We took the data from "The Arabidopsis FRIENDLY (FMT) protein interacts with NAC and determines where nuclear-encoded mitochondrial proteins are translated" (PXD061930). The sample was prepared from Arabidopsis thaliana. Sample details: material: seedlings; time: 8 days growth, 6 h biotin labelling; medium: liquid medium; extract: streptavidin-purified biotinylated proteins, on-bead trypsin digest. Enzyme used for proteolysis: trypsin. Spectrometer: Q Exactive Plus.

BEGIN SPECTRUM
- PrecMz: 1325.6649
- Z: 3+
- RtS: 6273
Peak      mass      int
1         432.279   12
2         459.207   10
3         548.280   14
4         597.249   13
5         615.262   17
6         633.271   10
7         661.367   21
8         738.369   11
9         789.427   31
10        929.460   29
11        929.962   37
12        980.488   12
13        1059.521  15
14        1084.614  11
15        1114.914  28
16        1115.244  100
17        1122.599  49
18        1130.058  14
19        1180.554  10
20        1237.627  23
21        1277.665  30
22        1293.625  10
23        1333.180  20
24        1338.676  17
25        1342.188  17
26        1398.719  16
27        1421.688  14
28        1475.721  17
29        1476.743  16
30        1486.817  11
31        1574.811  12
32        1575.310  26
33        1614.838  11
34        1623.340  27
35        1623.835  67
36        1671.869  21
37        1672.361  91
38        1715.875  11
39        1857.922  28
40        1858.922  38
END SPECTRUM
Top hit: LTDESSPPPQQIQPVVAASATPEGVHTN[Deamidated]GSATSSSLAITK
Assignment confidence: 90%
Alternatives: none found
Modifications: deamidation on N28
Molecular formula: C169H276N46O64
Calculated mass: 3973.9756 Da
Precursor mass error: -0.7 ppm
Cleavages seen: 14 of 39
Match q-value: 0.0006
Observed mass: 3973.973 Da
Residues whose order the peaks leave open: L1-E4, P8-Q11, P14-V16, A17-T21, P22-G24, G29-L36, A37-K40
Peak assignments: 432.28 y4, 459.21 b4, 548.28 internal PPPQQ, 615.26 b6-H2O, 633.27 b6, 661.37 internal PPPQQI, 738.37 y15^2+, 789.43 y8-NH3, 929.46 y19^2+, 929.96 y19^2+ isotope, 1122.60 y12, 1130.06 y24^2+, 1180.55 b11, 1237.63 y13, 1277.67 y27^2+, 1293.63 b12, 1333.18 y28-NH3^2+, 1338.68 y14, 1421.69 b13, 1475.72 y15, 1574.81 y16, 1614.84 y33-NH3^2+, 1623.34 y33^2+, 1623.84 y33^2+ isotope, 1671.87 y34^2+, 1857.92 y19, 1858.92 y19 isotope